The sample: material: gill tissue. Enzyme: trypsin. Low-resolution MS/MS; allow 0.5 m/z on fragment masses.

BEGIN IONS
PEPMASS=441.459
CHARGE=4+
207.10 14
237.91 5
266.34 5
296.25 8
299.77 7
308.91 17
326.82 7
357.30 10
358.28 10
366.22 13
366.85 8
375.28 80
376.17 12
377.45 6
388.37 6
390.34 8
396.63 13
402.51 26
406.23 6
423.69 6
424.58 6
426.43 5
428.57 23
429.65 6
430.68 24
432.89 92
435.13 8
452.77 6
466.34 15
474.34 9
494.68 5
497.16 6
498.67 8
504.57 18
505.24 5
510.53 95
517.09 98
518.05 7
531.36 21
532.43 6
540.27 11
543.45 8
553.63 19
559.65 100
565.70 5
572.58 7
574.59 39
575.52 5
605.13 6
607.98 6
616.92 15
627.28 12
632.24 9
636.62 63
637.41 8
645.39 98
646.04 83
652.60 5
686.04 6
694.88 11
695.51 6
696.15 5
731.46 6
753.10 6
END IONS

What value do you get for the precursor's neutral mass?
1761.807 Da, from (m/z − 1.00728) × 4.

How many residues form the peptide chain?
Peptide length = 15 residues.

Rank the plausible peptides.
SFHEDDTRPFGVNNK [almost certain]

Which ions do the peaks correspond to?
207.10 a2, 308.91 b5 2+, 366.22 b6 2+, 375.28 y3, 376.17 y3 13C, 388.37 y7 2+, 430.68 b11 3+, 466.34 y8 2+, 474.34 y4, 494.68 b8 2+, 510.53 y13 3+, 517.09 y9 2+, 531.36 y5, 532.43 y5 13C, 543.45 b9 2+, 559.65 y14 3+, 574.59 y10 2+, 616.92 b10 2+, 632.24 y11 2+, 645.39 b11 2+, 694.88 b12 2+, 731.46 b6

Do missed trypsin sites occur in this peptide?
Missed cleavages: none.

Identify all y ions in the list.
y3, y4, y5, y7, y8, y9, y10, y11, y13 and y14.

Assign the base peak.
You are looking at y14 3+ at m/z 559.65, which corresponds to the last 14 residues (FHEDDTRPFGVNNK), charge 3+.